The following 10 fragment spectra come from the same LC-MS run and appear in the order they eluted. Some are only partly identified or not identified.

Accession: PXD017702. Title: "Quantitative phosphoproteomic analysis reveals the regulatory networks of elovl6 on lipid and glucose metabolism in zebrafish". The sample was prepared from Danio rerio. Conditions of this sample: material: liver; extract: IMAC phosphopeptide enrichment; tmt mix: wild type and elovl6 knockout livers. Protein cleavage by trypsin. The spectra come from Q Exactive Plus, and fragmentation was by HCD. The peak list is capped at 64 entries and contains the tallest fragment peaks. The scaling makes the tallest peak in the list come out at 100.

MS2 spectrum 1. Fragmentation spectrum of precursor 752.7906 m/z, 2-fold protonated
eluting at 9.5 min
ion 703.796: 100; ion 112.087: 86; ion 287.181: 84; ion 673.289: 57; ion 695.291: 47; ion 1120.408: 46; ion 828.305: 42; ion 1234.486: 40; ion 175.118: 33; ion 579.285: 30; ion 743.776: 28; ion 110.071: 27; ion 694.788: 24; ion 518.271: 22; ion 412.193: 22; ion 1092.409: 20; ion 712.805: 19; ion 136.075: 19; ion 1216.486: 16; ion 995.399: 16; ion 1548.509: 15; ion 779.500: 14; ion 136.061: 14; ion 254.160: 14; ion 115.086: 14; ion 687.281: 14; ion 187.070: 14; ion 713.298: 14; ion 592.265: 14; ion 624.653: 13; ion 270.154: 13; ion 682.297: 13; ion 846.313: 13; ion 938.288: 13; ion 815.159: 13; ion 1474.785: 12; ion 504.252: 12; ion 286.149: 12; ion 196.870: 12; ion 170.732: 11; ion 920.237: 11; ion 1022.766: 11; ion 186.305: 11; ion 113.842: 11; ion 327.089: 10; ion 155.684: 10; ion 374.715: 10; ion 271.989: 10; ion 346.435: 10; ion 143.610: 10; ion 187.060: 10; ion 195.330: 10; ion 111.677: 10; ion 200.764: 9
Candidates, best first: unknown
Observed mass: 1503.567 Da

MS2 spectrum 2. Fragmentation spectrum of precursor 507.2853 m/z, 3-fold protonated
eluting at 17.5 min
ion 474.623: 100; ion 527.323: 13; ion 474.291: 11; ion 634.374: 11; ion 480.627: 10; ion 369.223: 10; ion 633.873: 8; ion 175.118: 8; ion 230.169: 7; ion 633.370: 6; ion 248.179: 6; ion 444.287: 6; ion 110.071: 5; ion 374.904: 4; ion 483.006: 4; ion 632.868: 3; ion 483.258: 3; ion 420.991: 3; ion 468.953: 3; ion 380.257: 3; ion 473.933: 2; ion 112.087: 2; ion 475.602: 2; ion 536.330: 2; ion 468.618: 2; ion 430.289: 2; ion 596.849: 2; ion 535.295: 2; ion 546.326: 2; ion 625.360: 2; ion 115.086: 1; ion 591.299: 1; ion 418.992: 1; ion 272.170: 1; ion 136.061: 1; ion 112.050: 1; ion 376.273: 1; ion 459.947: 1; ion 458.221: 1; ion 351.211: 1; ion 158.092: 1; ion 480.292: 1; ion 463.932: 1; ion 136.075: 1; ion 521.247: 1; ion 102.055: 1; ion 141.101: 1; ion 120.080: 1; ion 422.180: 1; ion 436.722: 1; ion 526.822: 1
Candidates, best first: {"(+229.16)-TAK(+229.16)QPS(+79.97)PPR": "90%"}
Mods: a TMT 6/10/11-plex tag on the N-terminus, a TMT 6/10/11-plex tag on K3 and phosphorylation on S6
Precursor error: +1.0 ppm
Share of listed intensity explained: 58%
Organism: Danio rerio
Observed mass: 1518.834 Da
Labelled peaks: 112.09: immonium R-NH3; 158.09: y1-NH3; 175.12: y1; 230.17: cleaved tag; 272.17: y2; 351.21: y3-H2O; 369.22: y3; 380.26: b3^2; 444.29: b4^2; 474.62: prec-H3PO4^3; 527.32: b6-H3PO4^2; 535.30: y5-H3PO4; 546.33: y8-H3PO4^2

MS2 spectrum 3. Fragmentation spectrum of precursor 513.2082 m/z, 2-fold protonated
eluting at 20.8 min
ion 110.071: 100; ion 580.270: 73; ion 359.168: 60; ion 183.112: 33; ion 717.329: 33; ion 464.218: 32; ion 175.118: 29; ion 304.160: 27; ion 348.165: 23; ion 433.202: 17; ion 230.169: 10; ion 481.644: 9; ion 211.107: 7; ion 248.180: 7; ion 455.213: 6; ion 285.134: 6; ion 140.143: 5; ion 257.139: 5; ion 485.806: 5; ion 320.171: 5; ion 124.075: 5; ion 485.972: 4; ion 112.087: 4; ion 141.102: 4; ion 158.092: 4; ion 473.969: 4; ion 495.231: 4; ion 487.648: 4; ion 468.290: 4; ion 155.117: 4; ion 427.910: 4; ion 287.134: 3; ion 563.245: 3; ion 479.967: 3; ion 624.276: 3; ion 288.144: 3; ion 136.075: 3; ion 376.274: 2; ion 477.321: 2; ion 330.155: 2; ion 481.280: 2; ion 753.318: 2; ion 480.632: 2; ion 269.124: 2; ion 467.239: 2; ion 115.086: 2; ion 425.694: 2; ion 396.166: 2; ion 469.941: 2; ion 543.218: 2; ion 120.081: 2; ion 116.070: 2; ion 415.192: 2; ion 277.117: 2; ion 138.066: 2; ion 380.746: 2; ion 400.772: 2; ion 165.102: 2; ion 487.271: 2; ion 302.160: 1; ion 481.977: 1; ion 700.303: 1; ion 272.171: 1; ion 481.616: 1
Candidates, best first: {"(+42.01)-S(+79.97)VHFEER": "95%"}
Mods: acetylation on the N-terminus and phosphorylation on S1
Precursor error: +0.3 ppm
Share of listed intensity explained: 74%
Organism: Danio rerio
Observed mass: 1024.402 Da
Labelled peaks: 110.07: immonium H; 112.09: immonium R-NH3; 120.08: immonium F; 158.09: y1-NH3; 175.12: y1; 211.11: b2-H3PO4; 257.14: internal HF-CO; 277.12: internal FE; 285.13: internal HF; 287.13: y2-NH3; 304.16: y2; 348.17: b3-H3PO4; 359.17: y5^2; 415.19: y3-H2O; 433.20: y3; 464.22: prec-H3PO4^2; 495.23: b4-H3PO4; 543.22: internal HFEE; 563.25: y4-NH3; 580.27: y4; 624.28: b5-H3PO4; 700.30: y5-NH3; 717.33: y5; 753.32: b6-H3PO4

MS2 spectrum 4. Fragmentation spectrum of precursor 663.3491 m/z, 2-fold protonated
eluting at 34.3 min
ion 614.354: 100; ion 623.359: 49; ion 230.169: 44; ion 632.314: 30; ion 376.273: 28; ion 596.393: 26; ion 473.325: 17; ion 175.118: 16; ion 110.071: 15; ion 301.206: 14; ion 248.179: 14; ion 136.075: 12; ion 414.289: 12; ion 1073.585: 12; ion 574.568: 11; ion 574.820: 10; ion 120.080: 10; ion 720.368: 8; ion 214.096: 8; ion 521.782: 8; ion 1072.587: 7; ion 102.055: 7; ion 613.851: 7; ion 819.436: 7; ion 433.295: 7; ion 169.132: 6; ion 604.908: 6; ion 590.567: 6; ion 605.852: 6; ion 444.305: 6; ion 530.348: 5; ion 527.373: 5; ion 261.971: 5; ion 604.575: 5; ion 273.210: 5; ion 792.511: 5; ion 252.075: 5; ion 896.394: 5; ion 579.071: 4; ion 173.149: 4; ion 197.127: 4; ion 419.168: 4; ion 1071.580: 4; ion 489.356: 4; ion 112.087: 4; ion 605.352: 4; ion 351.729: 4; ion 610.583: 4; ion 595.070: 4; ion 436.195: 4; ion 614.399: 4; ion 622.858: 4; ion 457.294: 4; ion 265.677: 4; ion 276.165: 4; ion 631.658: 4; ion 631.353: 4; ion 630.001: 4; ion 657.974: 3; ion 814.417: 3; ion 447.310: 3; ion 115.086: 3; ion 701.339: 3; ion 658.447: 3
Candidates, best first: {"(+229.16)-ALLS(+79.97)PVC(+57.02)TR": "90%"}
Mods: a TMT 6/10/11-plex tag on the N-terminus, phosphorylation on S4 and carbamidomethylation on C7
Precursor error: +4.5 ppm
Share of listed intensity explained: 43%
Organism: Danio rerio
Observed mass: 1324.684 Da
Labelled peaks: 112.09: immonium R-NH3; 175.12: y1; 230.17: cleaved tag; 273.21: a1; 276.17: y2; 301.21: b1; 414.29: b2; 419.17: y3-NH3; 436.20: y3; 527.37: b3; 596.39: b4-H3PO4; 614.35: prec-H3PO4^2; 632.31: y5; 701.34: y6-H3PO4; 792.51: b6-H3PO4; 814.42: y7-H3PO4

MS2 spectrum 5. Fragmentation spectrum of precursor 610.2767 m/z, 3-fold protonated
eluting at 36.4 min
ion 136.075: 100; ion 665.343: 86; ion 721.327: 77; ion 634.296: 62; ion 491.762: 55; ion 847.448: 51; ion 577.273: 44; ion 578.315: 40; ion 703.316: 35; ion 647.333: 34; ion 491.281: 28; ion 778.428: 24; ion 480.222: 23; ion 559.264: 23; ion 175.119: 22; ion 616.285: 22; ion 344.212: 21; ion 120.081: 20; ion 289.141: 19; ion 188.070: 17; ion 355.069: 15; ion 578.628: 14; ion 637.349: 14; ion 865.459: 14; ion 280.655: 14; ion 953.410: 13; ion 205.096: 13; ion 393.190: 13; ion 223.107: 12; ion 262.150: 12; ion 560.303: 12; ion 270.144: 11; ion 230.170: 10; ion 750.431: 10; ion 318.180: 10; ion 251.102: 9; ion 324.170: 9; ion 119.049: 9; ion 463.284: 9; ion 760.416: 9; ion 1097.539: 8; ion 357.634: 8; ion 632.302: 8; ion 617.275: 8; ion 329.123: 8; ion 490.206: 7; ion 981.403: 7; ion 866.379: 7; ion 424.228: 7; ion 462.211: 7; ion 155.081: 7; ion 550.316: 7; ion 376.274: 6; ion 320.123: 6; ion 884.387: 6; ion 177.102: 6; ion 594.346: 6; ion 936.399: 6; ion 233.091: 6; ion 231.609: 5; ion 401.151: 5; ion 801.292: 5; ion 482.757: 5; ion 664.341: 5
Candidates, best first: {"(+229.16)-NFSSLS(+79.97)YSGPSMSR": "50%", "(+229.16)-NFSSLSYS(+79.97)GPSMSR": "45%"}
Same sequence; the site is what is uncertain.
Organism: Danio rerio
Observed mass: 1827.808 Da
Labelled peaks (best match): 120.08: immonium F; 136.08: immonium Y; 155.08: internal GP; 175.12: y1; 223.11: internal YS-CO; 230.17: cleaved tag; 231.61: y4-H2O^2; 233.09: internal YS-H2O; 251.10: internal YS; 262.15: y2; 289.14: y5^2; 344.21: b1; 393.19: y3; 462.21: y4-H2O; 463.28: a2; 480.22: y4; 491.28: b2; 550.32: a3; 559.26: y5-H2O; 560.30: b3-H2O; 577.27: y5; 578.32: b3; 616.29: y6-H2O; 617.28: y6-NH3; 634.30: y6; 637.35: a4; 647.33: b4-H2O; 665.34: b4; 703.32: y7-H2O; 721.33: y7; 750.43: a5; 760.42: b5-H2O; 778.43: b5; 847.45: b6-H3PO4; 866.38: y8-H2O; 884.39: y8; 953.41: y9-H3PO4; 1097.54: b8-H3PO4

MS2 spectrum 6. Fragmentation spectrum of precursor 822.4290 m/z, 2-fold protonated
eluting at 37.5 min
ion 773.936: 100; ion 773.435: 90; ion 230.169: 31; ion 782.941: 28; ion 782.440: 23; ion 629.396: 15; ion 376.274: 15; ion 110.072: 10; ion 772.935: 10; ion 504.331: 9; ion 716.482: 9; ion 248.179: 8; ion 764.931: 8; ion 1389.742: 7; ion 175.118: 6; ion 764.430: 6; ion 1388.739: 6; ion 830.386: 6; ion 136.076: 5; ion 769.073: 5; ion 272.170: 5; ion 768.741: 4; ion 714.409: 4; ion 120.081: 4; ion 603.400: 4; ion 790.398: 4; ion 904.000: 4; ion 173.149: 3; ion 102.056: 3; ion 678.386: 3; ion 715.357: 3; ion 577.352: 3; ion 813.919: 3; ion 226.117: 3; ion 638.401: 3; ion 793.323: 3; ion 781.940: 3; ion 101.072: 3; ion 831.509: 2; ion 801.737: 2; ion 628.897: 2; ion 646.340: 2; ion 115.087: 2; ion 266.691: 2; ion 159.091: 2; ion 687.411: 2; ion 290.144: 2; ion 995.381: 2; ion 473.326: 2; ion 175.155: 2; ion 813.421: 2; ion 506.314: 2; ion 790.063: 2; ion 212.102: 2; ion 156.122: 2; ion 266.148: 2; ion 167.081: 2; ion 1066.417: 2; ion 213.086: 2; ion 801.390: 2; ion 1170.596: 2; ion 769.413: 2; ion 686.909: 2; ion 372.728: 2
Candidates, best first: {"(+42.01)-MDK(+229.16)S(+79.97)DLVQK(+229.16)": "99%"}
Mods: acetylation on the N-terminus, a TMT 6/10/11-plex tag on K3, phosphorylation on S4 and a TMT 6/10/11-plex tag on K9
Precursor error: +1.7 ppm
Share of listed intensity explained: 59%
Observed mass: 1642.843 Da
Labelled peaks: 101.07: immonium Q; 230.17: cleaved tag; 376.27: y1; 504.33: y2; 603.40: y3; 629.40: y7-H3PO4^2; 646.34: b3; 678.39: y7^2; 686.91: y8-H3PO4^2; 687.41: y8-H3PO4^2 13C; 715.36: b4-H3PO4; 716.48: y4; 773.44: prec-H3PO4^2; 773.94: prec-H3PO4^2 13C; 813.42: prec-H2O^2; 813.92: prec-H2O^2 13C; 830.39: b5-H3PO4; 831.51: y5; 1170.60: b8-H3PO4

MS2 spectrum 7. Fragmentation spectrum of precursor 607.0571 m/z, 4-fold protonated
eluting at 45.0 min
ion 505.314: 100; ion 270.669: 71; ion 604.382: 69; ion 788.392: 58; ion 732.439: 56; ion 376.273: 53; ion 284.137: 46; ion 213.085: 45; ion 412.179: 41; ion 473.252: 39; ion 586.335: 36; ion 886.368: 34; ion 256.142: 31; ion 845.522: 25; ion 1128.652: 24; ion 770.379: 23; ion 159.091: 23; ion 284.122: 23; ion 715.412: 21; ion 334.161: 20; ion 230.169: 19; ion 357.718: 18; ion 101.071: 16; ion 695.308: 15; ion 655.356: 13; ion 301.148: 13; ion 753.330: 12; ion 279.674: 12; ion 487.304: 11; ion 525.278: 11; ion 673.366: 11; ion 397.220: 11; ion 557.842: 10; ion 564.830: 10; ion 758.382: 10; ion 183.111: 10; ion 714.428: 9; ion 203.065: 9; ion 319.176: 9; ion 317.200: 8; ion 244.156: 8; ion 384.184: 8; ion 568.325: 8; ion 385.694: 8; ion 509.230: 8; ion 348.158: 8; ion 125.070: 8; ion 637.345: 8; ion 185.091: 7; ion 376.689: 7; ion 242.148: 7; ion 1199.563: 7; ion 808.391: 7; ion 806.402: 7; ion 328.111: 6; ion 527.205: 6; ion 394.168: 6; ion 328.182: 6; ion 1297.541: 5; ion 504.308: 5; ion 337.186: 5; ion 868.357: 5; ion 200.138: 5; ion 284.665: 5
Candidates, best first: {"(+229.16)-SSS(+79.97)LSDPDAQPWIQVEK(+229.16)": "50%", "(+229.16)-SS(+79.97)SLSDPDAQPWIQVEK(+229.16)": "45%"}
Same sequence; the site is what is uncertain.
Organism: Danio rerio
Observed mass: 2424.199 Da
Labelled peaks (best match): 101.07: immonium Q; 159.09: immonium W; 185.09: internal DP-CO; 203.07: internal SD; 213.09: internal DP; 230.17: cleaved tag; 242.15: internal IQ; 244.16: y2-H2O^2; 256.14: internal PW-CO; 284.12: internal PDA; 284.14: internal PW; 317.20: b1; 328.11: internal DPD; 357.72: y4-H2O^2; 376.27: y1; 397.22: internal PWI; 412.18: internal PDAQ; 473.25: b3-H3PO4; 487.30: y2-H2O; 505.31: y2; 509.23: internal PDAQP; 525.28: internal QPWI; 564.83: y7^2; 586.34: b4-H3PO4; 604.38: y3; 673.37: b5-H3PO4; 695.31: internal PDAQPW; 714.43: y4-H2O; 715.41: y4-NH3; 732.44: y4; 753.33: b5-H2O; 788.39: b6-H3PO4; 845.52: y5; 868.36: b6-H2O; 886.37: b6; 1128.65: y7; 1199.56: b10-H3PO4; 1297.54: b10

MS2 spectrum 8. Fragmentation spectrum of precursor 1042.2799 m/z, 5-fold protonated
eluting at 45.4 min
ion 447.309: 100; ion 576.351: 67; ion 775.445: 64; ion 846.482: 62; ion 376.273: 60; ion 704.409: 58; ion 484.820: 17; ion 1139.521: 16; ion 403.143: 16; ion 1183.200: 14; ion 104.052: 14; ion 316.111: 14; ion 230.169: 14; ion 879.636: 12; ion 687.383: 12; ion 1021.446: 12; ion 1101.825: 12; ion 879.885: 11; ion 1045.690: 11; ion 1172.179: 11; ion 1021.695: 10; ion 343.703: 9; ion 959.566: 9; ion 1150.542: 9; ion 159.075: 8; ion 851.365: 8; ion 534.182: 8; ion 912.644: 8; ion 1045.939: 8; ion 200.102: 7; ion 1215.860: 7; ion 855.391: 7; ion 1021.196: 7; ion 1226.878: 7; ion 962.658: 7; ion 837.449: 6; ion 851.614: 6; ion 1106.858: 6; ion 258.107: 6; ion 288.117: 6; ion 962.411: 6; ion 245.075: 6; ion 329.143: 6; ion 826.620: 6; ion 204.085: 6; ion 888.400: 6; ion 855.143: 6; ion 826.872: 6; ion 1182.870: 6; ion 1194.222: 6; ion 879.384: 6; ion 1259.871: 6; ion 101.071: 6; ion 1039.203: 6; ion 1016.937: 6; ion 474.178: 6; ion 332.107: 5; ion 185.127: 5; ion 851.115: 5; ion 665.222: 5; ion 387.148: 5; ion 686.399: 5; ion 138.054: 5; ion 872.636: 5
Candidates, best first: {"(+229.16)-GK(+229.16)PARPPPS(+79.97)DDDEEEEEK(+229.16)S(+79.97)DDNDIMMSAEDAIAAQEAK(+229.16)": "30%", "(+229.16)-GK(+229.16)PARPPPS(+79.97)DDDEEEEEK(+229.16)SDDNDIMMS(+79.97)AEDAIAAQEAK(+229.16)": "25%"}
Same sequence; the site is what is uncertain.
Observed mass: 5206.363 Da
Labelled peaks (best match): 101.07: immonium Q; 104.05: immonium M; 159.08: internal SA; 185.13: internal AI; 200.10: internal AQ; 230.17: cleaved tag; 245.08: internal DE; 258.11: internal QE; 288.12: internal SAE; 316.11: internal AED; 329.14: internal AQE; 343.70: y4-H2O^2; 376.27: y1; 387.15: internal AEDA; 403.14: internal SAED; 447.31: y2; 484.82: b5^2; 576.35: y3; 686.40: y4-H2O; 687.38: y4-NH3; 704.41: y4; 775.45: y5; 837.45: b12-H3PO4^2; 846.48: y6; 959.57: y7

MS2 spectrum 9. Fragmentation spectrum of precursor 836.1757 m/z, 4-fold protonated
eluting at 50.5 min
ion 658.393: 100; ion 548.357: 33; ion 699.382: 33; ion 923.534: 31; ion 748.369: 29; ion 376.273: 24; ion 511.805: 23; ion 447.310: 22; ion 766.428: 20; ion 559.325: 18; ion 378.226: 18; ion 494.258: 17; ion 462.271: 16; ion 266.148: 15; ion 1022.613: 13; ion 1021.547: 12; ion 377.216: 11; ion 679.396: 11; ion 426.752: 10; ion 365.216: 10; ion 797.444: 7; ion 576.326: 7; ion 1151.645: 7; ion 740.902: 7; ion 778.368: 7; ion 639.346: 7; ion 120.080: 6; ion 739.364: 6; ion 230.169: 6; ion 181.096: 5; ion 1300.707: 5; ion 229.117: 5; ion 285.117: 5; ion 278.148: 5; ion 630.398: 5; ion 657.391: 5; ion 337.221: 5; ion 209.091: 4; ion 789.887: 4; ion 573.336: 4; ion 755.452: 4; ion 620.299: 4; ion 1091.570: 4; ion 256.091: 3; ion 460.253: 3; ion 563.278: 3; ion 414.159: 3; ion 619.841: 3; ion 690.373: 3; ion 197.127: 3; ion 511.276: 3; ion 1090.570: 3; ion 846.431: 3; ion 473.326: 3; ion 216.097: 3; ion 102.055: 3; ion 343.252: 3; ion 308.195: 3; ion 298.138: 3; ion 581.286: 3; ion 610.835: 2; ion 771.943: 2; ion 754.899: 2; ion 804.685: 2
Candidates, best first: {"(+229.16)-LSEVPPAVESGASVIT(+79.97)PPIS(+79.97)PSASMTAK(+229.16)": "70%", "(+229.16)-LSEVPPAVES(+79.97)GASVITPPIS(+79.97)PSASMTAK(+229.16)": "25%"}
Same sequence; the site is what is uncertain.
Organism: Danio rerio
Observed mass: 3340.674 Da
Labelled peaks (best match): 102.06: immonium E; 197.13: internal VP; 216.10: internal SGA; 229.12: internal EV; 230.17: cleaved tag; 266.15: internal PPA; 308.20: internal PPI; 343.25: b1; 365.22: internal VPPA; 376.27: y1; 447.31: y2; 494.26: internal PPAVE; 511.28: y8^2; 548.36: y3; 559.33: b3; 581.29: internal PPAVES; 630.40: a4; 658.39: b4; 679.40: y4; 699.38: y12-H3PO4^2; 739.36: y12-H2O^2; 748.37: y12^2; 755.45: b5; 766.43: y5; 789.89: y13-H3PO4^2; 846.43: y14-H3PO4^2; 923.53: b7; 1021.55: y8; 1090.57: y9-H3PO4; 1091.57: y9-H3PO4 13C; 1151.65: b9; 1300.71: y11-H3PO4

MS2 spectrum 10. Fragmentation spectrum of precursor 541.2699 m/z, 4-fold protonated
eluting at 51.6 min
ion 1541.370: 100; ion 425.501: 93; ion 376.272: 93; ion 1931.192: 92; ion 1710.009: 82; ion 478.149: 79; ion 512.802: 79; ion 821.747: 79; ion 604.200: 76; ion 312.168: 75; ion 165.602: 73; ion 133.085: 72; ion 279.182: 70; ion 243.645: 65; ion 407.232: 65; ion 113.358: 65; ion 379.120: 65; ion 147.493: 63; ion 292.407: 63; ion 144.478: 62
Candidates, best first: none found
Observed mass: 2161.050 Da